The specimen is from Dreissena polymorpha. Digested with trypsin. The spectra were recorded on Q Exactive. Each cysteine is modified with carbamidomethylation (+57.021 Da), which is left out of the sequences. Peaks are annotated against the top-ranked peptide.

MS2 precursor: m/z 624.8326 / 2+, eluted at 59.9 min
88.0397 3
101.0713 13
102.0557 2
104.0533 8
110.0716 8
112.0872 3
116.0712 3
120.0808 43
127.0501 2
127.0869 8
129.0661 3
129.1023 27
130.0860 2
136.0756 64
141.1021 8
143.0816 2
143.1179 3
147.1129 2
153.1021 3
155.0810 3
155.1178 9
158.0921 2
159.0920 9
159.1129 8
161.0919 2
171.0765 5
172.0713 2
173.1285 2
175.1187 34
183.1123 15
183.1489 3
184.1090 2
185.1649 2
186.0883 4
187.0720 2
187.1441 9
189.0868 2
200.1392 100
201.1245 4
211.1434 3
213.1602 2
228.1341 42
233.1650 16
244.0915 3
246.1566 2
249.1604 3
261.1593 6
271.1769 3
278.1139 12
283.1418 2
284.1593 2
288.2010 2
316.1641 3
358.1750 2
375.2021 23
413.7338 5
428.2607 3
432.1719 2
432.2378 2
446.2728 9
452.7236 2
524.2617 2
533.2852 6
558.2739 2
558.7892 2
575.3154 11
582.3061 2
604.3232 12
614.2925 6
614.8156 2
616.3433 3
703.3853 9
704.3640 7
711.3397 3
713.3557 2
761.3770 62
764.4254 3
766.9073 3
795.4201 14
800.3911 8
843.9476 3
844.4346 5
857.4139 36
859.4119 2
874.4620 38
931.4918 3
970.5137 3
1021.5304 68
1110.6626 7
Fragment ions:
102.0557 → imm. E
112.0872 → imm. R-NH3
120.0808 → imm. F
158.0921 → y1-NH3
173.1285 → int. SI-CO
175.1187 → y1
183.1123 → int. SI-H2O
187.0720 → int. GE
200.1392 → a2
201.1245 → int. SI
228.1341 → b2
233.1650 → int. IF-CO
246.1566 → y2
261.1593 → int. IF
358.1750 → b3-NH3
375.2021 → b3
428.2607 → y4-H2O
446.2728 → y4
575.3154 → y5
704.3640 → y6
761.3770 → y7
874.4620 → y8
1021.5304 → y9
Best match: NIFIGEESIAR
Probability: 99%
Error: -0.3 ppm | Explained intensity: 55% | Cleavages seen: 8 of 10 | Measured neutral mass: 1247.651 Da | Order taken from the database: N1-I2, S8-I9